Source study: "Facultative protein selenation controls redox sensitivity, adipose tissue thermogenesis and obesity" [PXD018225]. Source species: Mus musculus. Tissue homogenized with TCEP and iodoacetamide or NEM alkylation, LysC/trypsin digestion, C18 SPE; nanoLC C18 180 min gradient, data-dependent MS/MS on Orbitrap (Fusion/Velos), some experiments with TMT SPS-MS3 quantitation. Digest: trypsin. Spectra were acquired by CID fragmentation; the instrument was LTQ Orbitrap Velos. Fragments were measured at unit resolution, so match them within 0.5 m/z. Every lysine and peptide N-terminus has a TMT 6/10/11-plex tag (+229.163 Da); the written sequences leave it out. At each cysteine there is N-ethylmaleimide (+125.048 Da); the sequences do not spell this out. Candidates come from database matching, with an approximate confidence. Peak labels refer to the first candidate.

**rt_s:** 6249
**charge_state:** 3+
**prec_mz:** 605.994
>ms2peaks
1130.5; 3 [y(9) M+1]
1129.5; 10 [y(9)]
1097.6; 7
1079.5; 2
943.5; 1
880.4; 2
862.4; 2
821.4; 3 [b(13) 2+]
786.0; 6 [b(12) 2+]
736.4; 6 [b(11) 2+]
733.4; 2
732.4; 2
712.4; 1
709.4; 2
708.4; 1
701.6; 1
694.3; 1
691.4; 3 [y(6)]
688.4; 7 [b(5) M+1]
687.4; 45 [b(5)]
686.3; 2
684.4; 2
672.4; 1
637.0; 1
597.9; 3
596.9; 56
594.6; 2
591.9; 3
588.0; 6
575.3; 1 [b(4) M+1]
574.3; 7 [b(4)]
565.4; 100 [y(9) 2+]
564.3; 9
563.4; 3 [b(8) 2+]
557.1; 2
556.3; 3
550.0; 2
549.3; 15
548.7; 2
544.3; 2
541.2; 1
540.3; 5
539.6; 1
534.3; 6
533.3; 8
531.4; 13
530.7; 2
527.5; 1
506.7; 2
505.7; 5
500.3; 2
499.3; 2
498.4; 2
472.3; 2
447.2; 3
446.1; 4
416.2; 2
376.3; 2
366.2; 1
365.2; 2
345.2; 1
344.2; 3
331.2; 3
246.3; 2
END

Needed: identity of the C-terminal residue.
R = arginine.

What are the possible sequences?
AGDTIPCIFQAVAR
Reliability: high, 99%

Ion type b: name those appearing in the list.
b4, b5, b8, b11, b12 and b13.

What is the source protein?
Long-chain fatty acid transport protein 1 (Slc27a1, Q60714), residues 74 to 87.

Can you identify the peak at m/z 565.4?
m/z 565.4 is labelled y(9) 2+, which refers to the last 9 residues (PCIFQAVAR), charge 2+.